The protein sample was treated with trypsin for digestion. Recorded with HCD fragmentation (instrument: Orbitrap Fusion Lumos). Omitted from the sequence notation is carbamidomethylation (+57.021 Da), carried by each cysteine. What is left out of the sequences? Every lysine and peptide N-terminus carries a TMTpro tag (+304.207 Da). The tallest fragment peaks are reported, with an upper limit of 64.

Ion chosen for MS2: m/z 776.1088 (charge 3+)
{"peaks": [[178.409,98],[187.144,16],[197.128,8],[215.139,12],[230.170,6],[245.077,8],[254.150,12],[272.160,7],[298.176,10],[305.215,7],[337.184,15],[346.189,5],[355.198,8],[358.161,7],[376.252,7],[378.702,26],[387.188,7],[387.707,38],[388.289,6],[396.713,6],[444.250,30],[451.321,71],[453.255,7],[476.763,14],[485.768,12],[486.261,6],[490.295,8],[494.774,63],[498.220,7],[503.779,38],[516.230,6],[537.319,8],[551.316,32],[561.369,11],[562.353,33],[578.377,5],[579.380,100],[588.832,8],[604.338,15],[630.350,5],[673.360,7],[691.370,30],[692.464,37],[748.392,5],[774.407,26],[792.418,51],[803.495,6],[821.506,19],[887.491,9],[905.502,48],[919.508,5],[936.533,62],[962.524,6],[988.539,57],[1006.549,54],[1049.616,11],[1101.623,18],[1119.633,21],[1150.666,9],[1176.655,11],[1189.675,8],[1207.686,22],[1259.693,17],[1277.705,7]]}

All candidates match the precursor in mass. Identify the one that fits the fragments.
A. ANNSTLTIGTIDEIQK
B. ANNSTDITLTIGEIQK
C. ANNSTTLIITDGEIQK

A
Looking at matched b and y ions, we get 18 for A, 9 for B and 12 for C.

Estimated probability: 99%
Peak labels: y1 +K (451.321) | y2 +Q (579.380) | y3 +I (692.464) | y4 +E (821.506) | y5 +D (936.533) | y6 +I (1049.616) | y7 +T (1150.666) | y8 +G (1207.686) | b1 +A (376.252) | b2 +N (490.295) | b3 +N (604.338) | b4 +S (691.370) | b5 +T (792.418) | b6 +L (905.502) | b7 +T (1006.549) | b8 +I (1119.633) | b9 +G (1176.655) | b10 +T (1277.705) | y2-H2O (561.369) | y2-NH3 (562.353) | y4-H2O (803.495) | y5-NH3 (919.508) | y8-H2O (1189.675) | b4-H2O (673.360) | b5-H2O (774.407) | b6-H2O (887.491) | b7-H2O (988.539) | b8-H2O (1101.623) | b10-H2O (1259.693) | internal TL-CO (187.144) | internal TL-H2O (197.128) | internal TL (215.139) | internal DE (245.077) | internal TIG-H2O (254.150) | internal TIG (272.160) | internal IDE (358.161) | internal GTID (387.188) | tag ion (305.215)